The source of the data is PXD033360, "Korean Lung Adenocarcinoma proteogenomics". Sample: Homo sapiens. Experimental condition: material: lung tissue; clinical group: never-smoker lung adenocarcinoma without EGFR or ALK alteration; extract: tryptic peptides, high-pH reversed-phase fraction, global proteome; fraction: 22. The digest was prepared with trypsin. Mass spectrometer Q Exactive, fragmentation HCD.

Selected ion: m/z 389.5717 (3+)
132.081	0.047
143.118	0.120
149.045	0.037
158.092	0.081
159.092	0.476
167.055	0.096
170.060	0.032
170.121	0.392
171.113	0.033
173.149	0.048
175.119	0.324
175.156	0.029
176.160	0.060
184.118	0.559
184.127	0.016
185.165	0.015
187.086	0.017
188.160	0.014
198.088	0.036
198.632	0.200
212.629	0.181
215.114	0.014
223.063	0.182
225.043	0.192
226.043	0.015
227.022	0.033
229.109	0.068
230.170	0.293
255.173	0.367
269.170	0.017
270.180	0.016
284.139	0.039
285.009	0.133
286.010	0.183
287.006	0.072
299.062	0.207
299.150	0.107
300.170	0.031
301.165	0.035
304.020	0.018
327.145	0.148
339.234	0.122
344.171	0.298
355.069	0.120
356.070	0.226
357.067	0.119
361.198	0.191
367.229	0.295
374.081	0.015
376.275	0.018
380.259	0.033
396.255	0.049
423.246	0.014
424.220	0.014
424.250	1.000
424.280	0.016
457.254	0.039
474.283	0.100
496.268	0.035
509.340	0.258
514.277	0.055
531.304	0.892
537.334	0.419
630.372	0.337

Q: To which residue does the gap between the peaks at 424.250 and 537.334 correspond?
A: Subtraction gives 113.084, which matches the residue mass of leucine or isoleucine (L/I) (113.084).

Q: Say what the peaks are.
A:
143.118,internal GL-CO
158.092,y1-NH3
159.092,imm. W
171.113,internal GL
175.119,y1
184.118,b1++
212.629,b2++
230.170,cleaved tag
269.170,b3++
270.180,internal GLV
300.170,internal LW
339.234,a1
344.171,y2-NH3
361.198,y2
367.229,b1
396.255,a2
424.250,b2
457.254,y3-NH3
474.283,y3
509.340,a3
514.277,y4-NH3
531.304,y4
537.334,b3
630.372,y5

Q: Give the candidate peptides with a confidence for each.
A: {"(+229.16)-HGLVGLWR": 0.99}

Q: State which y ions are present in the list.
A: y1, y2, y3, y4 and y5.

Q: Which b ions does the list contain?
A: b1, b2 and b3.

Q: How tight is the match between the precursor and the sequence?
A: Calculated m/z: 389.5714; error: +0.8 ppm.

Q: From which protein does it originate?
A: Solute carrier family 25 member 35 (SLC25A35, Q3KQZ1), residues 160 to 167.